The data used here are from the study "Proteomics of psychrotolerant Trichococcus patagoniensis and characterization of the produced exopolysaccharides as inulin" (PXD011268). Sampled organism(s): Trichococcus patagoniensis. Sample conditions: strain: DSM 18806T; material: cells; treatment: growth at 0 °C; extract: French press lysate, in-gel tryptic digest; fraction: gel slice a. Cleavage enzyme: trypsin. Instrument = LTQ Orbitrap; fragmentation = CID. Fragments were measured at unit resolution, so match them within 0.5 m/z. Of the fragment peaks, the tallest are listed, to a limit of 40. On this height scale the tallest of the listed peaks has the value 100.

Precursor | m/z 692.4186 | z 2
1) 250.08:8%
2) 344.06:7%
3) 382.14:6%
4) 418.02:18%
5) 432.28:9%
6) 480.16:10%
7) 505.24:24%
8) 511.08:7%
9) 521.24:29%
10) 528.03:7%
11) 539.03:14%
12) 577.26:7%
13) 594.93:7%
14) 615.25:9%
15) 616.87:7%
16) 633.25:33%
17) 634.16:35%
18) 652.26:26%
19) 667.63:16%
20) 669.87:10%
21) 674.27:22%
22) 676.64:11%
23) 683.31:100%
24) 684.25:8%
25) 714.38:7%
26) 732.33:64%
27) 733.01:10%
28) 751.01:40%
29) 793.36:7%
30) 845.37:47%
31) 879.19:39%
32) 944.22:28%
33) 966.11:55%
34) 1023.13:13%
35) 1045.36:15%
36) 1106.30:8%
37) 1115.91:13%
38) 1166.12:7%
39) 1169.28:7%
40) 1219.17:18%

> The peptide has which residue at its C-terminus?
Lysine, K.

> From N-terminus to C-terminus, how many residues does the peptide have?
The peptide is 14 residues long.

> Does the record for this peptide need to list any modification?
No, none.

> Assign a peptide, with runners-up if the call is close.
GPIATVLVQSGTLK
Posterior probability: 99%
Also possible: none close

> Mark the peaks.
250.08 = b(3)-H2O, 344.06 = y(3)-NH3, 418.02 = y(4), 505.24 = y(5), 511.08 = a(6), 521.24 = b(6)-H2O, 539.03 = b(6), 615.25 = y(12)++, 633.25 = y(6), 634.16 = b(7)-H2O, 652.26 = b(7), 683.31 = parent-H2O++, 714.38 = y(7)-H2O, 732.33 = y(7), 751.01 = b(8), 845.37 = y(8), 879.19 = b(9), 944.22 = y(9), 966.11 = b(10), 1023.13 = b(11), 1045.36 = y(10), 1106.30 = b(12)-H2O

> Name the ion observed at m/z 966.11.
At m/z 966.11: b(10), corresponding to the first 10 residues (GPIATVLVQS), charge 1+.

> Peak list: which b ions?
b6, b7, b8, b9, b10 and b11.